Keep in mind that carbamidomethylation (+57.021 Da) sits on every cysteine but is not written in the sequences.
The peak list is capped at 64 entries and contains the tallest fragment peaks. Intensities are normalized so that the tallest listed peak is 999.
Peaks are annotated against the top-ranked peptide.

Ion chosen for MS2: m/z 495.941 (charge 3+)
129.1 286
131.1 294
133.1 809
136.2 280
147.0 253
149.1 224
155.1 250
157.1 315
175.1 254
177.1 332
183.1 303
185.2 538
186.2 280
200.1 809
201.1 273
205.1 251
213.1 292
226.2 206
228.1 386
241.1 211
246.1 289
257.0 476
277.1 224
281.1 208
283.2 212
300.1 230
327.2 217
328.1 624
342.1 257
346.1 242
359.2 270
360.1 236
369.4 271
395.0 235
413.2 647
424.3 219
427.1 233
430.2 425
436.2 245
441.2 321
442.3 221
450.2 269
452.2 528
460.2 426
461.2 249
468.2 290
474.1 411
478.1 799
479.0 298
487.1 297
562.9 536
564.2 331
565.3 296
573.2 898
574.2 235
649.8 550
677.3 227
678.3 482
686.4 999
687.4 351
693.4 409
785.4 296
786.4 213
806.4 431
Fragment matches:
m/z 129.1: y1-H2O
m/z 147.0: y1
m/z 200.1: a2
m/z 228.1: b2
m/z 246.1: y2
m/z 342.1: b3
m/z 359.2: y3
m/z 413.2: b4
m/z 474.1: y4
m/z 564.2: b10++
m/z 573.2: b5 or y5
m/z 686.4: y6 or y12++
Proposed peptide: NINACQVIVDIVK
Conf.: high, 99%
Also possible: nothing close
Formula: C64H112N18O20S
Monoisotopic mass: 1484.8021 Da
Cleavages seen: 7 of 12

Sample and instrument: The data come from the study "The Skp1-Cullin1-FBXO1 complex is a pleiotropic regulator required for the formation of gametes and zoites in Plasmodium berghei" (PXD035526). Sample origin: Plasmodium berghei anka. Experimental condition: strain: ANKA; extract: anti-HA co-immunoprecipitation. MS2 resolution: low (0.5 m/z tolerance).